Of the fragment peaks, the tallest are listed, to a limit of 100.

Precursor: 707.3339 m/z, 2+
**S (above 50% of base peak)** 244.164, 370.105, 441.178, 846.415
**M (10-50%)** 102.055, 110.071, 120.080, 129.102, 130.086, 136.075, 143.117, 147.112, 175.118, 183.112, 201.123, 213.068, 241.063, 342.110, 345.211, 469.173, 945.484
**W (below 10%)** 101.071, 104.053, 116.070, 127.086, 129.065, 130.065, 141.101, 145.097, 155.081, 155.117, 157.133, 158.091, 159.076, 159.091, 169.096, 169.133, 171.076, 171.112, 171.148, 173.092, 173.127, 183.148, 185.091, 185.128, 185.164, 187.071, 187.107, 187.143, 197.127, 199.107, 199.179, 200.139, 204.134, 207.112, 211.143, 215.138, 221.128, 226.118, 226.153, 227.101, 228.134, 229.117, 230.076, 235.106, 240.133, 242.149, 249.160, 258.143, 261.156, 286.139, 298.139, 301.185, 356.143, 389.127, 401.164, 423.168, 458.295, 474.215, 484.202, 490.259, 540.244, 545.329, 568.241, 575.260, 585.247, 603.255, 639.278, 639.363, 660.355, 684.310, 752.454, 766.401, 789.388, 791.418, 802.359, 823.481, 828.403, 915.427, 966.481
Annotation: 147.112 y1; 244.164 y2; 345.211 y3; 458.295 y4; 545.329 y5; 660.355 y6; 789.388 y7; 846.415 y8; 945.484 y9; 241.063 b2; 370.105 b3; 469.173 b4; 568.241 b5; 129.102 y1-18; 130.086 y1-17; 226.153 y2-18; 828.403 y8-18; 213.068 a2; 342.110 a3; 441.178 a4; 540.244 a5; 159.076 internal GE-28; 171.112 internal TP-28; 173.127 internal SI-28; 183.112 internal SI-18; 187.071 internal GE; 187.143 internal IT-28; 197.127 internal IT-18; 199.107 internal TP; 201.123 internal SI; 215.138 internal IT; 227.101 internal PE; 229.117 internal EV; 286.139 internal VGE; 389.127 internal GEDS; 401.164 internal VGED; 102.055 immonium E
Assignment: C(+39.99)PEVVGEDSITPK
Estimated confidence: medium
Runners-up: none

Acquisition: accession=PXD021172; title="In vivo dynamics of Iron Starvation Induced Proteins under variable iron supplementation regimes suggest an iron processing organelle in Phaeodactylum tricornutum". The sample analysed here came from Phaeodactylum tricornutum. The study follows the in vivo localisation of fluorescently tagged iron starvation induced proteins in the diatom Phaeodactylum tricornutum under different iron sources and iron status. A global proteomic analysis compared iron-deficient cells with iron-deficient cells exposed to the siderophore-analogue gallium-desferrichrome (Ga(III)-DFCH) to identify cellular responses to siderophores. Sample details: material: cells. The sample was digested using trypsin. Acquisition was done on Q Exactive Plus.